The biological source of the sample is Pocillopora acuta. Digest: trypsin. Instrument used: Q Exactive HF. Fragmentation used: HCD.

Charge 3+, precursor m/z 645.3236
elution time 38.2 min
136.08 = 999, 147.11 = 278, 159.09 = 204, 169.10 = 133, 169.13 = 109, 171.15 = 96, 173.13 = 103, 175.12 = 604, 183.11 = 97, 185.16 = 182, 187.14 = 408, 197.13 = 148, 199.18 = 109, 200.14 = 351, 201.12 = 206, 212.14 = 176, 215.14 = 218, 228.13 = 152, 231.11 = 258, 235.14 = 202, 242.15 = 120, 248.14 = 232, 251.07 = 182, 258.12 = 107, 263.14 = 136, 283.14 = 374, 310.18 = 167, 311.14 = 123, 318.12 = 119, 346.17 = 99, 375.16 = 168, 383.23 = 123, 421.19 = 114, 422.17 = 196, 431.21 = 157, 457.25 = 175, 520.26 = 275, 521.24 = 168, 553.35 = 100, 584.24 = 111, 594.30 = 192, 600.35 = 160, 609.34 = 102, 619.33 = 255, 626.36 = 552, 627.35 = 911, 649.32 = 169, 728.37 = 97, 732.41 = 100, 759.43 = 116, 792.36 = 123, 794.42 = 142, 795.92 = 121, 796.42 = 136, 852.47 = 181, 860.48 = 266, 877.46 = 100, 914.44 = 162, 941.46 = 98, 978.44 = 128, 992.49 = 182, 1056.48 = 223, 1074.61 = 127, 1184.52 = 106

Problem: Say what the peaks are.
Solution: y1 +K 147.11, y2 +Y 310.18, y3 +F 457.25, y4 +H 594.30, y6 +SL 794.42, y7 +M(ox) 941.46, y8 +D 1056.48, y10²⁺ +LQ 649.32, y7-CH4SO 877.46, y8-CH4SO 992.49, b2-H2O 258.12, b3-H2O 421.19, b3-NH3 422.17, b4-H2O 520.26, b4-NH3 521.24, b5-H2O 619.33, b6-H2O 732.41, a2 248.14, imm Y 136.08

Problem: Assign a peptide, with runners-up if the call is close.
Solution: QFYVVLQDM(ox)SLHFYK
Certainty: secure, 99%

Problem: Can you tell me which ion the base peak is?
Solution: The ion imm Y gives the peak at m/z 136.08; it corresponds to the immonium ion of tyrosine.

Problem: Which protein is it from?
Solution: Spectrin beta chain (pdam_00022327, A0A3M6TEK8, Pocillopora damicornis), residues 2120 to 2134; number of other genes with the same peptide: 1.

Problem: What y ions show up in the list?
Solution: y1, y2, y3, y4, y6, y7, y8 and y10.